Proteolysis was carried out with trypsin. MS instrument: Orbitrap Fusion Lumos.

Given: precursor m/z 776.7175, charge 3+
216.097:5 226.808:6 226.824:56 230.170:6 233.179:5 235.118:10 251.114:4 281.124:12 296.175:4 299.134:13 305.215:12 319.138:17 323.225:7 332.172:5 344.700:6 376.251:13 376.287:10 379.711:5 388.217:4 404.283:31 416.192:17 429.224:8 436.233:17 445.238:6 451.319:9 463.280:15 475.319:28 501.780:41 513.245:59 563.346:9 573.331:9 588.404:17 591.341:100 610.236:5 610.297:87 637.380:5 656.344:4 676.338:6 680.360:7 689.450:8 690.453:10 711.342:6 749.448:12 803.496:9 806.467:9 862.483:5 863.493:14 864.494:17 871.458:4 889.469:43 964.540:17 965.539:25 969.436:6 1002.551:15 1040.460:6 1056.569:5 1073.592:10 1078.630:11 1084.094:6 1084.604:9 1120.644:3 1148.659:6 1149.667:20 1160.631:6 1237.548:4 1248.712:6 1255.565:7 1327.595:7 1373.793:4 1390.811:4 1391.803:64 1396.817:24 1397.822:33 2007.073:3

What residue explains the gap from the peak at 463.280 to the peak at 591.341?
Gap of 128.061 observed, consistent with residue mass 128.059 for glutamine (Q).

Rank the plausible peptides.
[+304.2071]-ASQPSNIASQAEETPPPHY
Confidence: 99%

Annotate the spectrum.
mz,ion
281.124,int. PSN-18
299.134,int. PSN
305.215,whole tag
319.138,y2
332.172,int. PPH
376.251,b1
416.192,y3
429.224,int. PPPH
463.280,b2
513.245,y4
563.346,a3
573.331,b3-18
591.341,b3
610.297,y5
711.342,y6
871.458,b6-18
889.469,b6
969.436,y8
1002.551,b7
1040.460,y9
1056.569,b8-17
1073.592,b8
1160.631,b9
1237.548,y11-18
1255.565,y11
Further peaks fit a co-eluting peptide: [+304.2071]-VAITGGPSGGK[+304.2071] (2+, m/z 776.47): y1 451.319, b2 475.319, b3 588.404, b4 689.450, y5 749.448, b6 803.496, y6 806.467, y7 863.493, y8 964.540, y10 1148.659